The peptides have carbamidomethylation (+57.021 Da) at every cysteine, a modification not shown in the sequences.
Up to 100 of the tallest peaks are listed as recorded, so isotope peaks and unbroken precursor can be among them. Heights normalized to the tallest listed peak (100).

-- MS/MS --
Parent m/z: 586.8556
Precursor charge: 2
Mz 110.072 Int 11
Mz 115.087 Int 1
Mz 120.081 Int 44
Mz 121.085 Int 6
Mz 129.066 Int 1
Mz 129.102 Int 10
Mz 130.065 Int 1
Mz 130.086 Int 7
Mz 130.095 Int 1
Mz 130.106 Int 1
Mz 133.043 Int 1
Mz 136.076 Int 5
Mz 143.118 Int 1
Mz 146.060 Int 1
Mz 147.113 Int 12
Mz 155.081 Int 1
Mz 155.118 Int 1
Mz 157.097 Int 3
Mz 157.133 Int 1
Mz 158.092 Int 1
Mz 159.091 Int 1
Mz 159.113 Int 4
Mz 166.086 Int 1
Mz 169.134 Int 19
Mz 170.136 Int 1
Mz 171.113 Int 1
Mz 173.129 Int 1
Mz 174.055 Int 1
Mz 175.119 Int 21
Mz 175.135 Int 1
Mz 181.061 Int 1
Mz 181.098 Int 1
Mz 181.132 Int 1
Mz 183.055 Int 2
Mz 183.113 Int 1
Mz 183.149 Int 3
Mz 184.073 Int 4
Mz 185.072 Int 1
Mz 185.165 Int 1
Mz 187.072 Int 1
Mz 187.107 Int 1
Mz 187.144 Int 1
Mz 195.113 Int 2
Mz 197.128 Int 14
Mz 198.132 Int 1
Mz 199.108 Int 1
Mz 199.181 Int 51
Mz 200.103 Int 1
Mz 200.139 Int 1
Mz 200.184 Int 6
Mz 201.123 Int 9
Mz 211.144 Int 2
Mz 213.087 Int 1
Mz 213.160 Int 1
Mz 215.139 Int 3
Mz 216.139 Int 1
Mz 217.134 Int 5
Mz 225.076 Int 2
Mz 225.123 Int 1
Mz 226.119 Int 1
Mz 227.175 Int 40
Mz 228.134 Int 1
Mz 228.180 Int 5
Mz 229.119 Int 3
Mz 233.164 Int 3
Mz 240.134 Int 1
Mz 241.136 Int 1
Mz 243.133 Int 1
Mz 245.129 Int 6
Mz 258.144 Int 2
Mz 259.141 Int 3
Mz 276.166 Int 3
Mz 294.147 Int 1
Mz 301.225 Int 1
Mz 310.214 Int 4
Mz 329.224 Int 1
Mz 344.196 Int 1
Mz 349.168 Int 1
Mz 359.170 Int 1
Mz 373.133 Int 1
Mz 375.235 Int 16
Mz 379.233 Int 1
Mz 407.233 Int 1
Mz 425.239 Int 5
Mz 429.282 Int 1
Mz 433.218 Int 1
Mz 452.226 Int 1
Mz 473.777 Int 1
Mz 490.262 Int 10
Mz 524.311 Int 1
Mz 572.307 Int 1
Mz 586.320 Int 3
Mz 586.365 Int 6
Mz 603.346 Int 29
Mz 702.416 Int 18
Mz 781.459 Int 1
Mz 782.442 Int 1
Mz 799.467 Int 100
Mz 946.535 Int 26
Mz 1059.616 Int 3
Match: ILFPVLDVTR (0.99)
Modifications: none
Chemical formula: C56H93N13O14
Monoisotopic mass: 1171.6965 Da
Mass error: +0.1 ppm
Intensity explained: 78%
Backbone bonds with an ion: 9 of 9
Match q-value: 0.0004
Measured neutral mass: 1171.697 Da
Peptide ends: one end was not made by the enzyme
Peaks accounted for: 120.081 immonium F; 121.085 immonium F 13C; 158.092 y1-NH3; 169.134 internal PV-CO; 170.136 internal PV-CO 13C; 173.129 internal VT-CO; 175.119 y1; 183.113 internal VT-H2O; 185.165 internal VL-CO; 197.128 internal PV; 198.132 internal PV 13C; 199.181 a2; 200.184 a2 13C; 201.123 internal VT; 213.160 internal VL; 217.134 internal FP-CO; 227.175 b2; 228.180 b2 13C; 229.119 internal LD; 245.129 internal FP; 259.141 y2-NH3; 276.166 y2; 310.214 internal PVL; 344.196 internal FPV; 375.235 y3; 425.239 internal PVLD; 473.777 y8 2+; 490.262 y4; 524.311 internal PVLDV; 603.346 y5; 702.416 y6; 781.459 y7-H2O; 782.442 y7-NH3; 799.467 y7; 946.535 y8; 1059.616 y9

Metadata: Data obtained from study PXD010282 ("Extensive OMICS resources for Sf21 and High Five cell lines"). The study's record names Spodoptera frugiperda and Trichoplusia ni. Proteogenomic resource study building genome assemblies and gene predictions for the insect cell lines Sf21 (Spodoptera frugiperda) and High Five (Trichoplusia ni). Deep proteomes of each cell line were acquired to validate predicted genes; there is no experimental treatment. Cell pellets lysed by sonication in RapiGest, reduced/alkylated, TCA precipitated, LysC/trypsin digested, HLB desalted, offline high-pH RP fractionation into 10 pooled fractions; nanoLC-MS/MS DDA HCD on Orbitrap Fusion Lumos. Sample conditions: strain: Sf21; material: cells; extract: tryptic peptides, high pH reversed-phase prefractionated; method: MaxQuant Andromeda peak list, HCD FTMS. The protein sample was treated with trypsin for digestion. Note that fragments of known charge are reported as if singly charged.